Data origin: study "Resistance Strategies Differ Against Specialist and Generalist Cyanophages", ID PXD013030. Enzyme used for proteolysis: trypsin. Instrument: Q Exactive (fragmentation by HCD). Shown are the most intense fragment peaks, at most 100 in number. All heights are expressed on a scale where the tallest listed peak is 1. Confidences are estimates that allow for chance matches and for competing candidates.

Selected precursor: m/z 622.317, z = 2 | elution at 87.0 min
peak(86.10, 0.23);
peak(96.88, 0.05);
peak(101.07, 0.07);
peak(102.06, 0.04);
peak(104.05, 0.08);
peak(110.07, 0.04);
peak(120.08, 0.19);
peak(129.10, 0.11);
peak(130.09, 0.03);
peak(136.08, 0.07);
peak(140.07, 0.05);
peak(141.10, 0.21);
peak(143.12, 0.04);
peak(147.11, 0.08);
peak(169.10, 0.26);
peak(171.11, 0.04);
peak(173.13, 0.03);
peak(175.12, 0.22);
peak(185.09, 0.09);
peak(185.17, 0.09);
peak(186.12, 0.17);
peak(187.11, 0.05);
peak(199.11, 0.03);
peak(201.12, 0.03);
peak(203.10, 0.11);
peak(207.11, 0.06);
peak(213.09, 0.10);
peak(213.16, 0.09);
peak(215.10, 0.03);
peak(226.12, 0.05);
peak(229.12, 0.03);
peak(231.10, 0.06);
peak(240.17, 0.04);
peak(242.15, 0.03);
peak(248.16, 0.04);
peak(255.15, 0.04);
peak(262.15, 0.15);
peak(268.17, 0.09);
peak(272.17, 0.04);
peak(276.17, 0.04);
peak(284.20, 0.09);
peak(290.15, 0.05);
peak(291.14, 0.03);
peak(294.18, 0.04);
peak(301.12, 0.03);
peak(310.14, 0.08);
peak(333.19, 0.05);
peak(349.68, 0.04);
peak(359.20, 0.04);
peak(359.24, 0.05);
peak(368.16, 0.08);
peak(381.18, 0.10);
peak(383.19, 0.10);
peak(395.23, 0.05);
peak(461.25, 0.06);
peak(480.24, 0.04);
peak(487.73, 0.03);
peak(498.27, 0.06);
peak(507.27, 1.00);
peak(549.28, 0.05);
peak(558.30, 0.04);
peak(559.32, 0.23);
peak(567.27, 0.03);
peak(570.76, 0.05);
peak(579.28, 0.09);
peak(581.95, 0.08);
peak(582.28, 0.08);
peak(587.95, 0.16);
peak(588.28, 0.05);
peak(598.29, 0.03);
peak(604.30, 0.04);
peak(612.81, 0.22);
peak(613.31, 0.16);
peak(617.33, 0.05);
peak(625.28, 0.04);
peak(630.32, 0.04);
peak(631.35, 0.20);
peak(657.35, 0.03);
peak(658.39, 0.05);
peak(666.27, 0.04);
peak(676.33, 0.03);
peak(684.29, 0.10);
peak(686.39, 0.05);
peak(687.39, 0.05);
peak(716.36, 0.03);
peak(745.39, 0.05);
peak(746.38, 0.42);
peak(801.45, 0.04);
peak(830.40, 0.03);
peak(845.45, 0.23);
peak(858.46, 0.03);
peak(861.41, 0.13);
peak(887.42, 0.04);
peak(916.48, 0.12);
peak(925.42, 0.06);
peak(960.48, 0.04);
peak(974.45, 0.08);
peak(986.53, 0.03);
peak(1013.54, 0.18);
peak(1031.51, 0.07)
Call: ETPAVDGLQASR, near certain, 99%
Mods: none; Formula: C51H86N16O20; Theoretical neutral mass: 1242.6204 Da; Intensity explained: 52%; Cleavages seen: 9 of 11; Precursor neutral mass: 1242.619 Da
Peak assignments:
86.10 Imm-L/I
101.07 Imm-Q
102.06 a1
141.10 PA-CO internal
143.12 AV-CO internal
169.10 PA internal
171.11 AV internal
175.12 y1
187.11 VD-CO internal
199.11 TP internal
203.10 a2
213.09 b2-H2O
215.10 VD internal
231.10 b2
242.15 LQ internal
262.15 y2
268.17 PAV internal
310.14 b3-H2O
333.19 y3
381.18 b4-H2O
383.19 PAVD internal
461.25 y4
480.24 b5-H2O
498.27 y10-H2O^2+
507.27 y10^2+
549.28 y11-NH3^2+
613.31 p-H2O^2+
631.35 y6
746.38 y7
845.45 y8
916.48 y9
1013.54 y10